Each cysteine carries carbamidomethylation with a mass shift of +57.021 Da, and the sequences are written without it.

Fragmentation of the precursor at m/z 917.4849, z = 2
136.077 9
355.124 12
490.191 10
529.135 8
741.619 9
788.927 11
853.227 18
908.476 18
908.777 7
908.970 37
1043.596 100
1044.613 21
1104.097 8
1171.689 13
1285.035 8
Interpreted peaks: 1043.60 -> y9 | 1171.69 -> y10 +K | 788.93 -> y13++ +NYQ | 355.12 -> b3-NH3 | 908.48 -> parent-H2O++ | 908.97 -> parent-NH3++ | 136.08 -> immonium Y
Suggested sequence: QENYQKPLVAVQFNR, probability 60% or anything else, probability 40%
Neutral mass: 1832.955 Da

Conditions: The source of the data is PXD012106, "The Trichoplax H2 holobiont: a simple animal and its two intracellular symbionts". Source organism: Trichoplax sp. H2. Experimental condition: material: whole animals. The protease used was trypsin. For these measurements the instrument was Q Exactive and fragmentation was done by HCD.